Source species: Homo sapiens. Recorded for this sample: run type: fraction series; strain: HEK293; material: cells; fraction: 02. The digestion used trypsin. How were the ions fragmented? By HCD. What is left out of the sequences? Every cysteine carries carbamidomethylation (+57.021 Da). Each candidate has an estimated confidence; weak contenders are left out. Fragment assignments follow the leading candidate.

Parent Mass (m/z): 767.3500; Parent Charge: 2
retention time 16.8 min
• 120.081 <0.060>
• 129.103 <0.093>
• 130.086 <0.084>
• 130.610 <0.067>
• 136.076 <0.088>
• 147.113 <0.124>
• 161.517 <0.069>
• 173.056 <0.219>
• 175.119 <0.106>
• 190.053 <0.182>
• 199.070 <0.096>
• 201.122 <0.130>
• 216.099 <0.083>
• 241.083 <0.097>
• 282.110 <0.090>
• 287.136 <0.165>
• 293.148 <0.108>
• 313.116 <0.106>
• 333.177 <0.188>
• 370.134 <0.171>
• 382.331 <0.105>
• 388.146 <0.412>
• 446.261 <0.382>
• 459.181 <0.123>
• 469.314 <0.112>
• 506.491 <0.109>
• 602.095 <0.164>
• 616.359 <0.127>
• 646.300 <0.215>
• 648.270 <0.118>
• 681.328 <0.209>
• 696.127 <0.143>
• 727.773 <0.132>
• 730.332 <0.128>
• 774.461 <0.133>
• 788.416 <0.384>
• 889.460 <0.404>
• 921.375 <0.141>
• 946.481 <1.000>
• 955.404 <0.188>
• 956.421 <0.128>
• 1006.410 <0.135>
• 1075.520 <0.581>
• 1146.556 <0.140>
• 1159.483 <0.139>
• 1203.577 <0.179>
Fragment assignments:
| m/z | ion |
|---|---|
| 147.113 | y(1) |
| 333.177 | y(3) |
| 446.261 | y(4) |
| 616.359 | y(6) |
| 788.416 | y(8) |
| 889.460 | y(9) |
| 946.481 | y(10) |
| 1075.520 | y(11) |
| 1146.556 | y(12) |
| 1203.577 | y(13) |
| 681.328 | y(15)^2 |
| 173.056 | b(1) |
| 388.146 | b(4) |
| 459.181 | b(5) |
| 129.103 | y(1)-18 |
| 130.086 | y(1)-17 |
| 313.116 | b(3)-18 |
| 370.134 | b(4)-18 |
| 216.099 | int. TGG |
| 287.136 | int. TGGA |
Assignment: [+43.0058]-ETGGAEGTGDAVLGEK
Posterior probability: 99%
Formula: C61H100N18O28
Calculated monoisotopic mass: 1532.6954 Da
Error: -6.5 ppm
Intensity explained: 62%
Backbone bonds with an ion: 11 of 15
Species: Homo sapiens
Neutral mass: 1532.685 Da